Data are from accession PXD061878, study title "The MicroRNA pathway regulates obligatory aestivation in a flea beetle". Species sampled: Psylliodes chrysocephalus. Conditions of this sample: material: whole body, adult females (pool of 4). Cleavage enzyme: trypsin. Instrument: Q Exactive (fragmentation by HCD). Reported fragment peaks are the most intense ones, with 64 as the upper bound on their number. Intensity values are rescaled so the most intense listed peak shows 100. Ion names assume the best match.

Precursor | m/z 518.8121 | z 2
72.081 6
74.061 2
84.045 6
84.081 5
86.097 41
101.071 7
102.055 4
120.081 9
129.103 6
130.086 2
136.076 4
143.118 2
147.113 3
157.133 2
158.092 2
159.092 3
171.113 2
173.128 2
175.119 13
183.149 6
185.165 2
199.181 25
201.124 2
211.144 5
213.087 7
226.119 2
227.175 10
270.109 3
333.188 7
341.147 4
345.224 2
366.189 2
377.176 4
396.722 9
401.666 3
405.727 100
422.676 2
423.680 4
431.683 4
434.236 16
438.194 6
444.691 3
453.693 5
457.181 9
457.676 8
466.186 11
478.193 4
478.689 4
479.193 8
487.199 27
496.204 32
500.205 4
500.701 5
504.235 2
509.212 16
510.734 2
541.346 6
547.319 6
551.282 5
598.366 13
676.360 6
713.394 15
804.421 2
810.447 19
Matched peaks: [(72.081, "imm V"), (86.097, "imm L/I"), (143.118, "internal VA-28"), (158.092, "y1-17"), (171.113, "internal VA"), (175.119, "y1"), (183.149, "internal LP-28"), (199.181, "a2"), (211.144, "internal LP"), (213.087, "internal PN(deam)"), (227.175, "b2"), (270.109, "internal PN(deam)G"), (345.224, "y3"), (405.727, "y8^2"), (541.346, "y5"), (598.366, "y6"), (713.394, "y7"), (810.447, "y8")]
Candidate peptides:
#1 ILPN(deam)GPVAVR 99%
Elemental formula: C47H81N13O13
Theoretical neutral mass: 1035.6077 Da
Intensity explained: 50%
Bond coverage: 6 of 9
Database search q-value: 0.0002
Protein's organism: Psylliodes chrysocephalus
Neutral mass: 1035.610 Da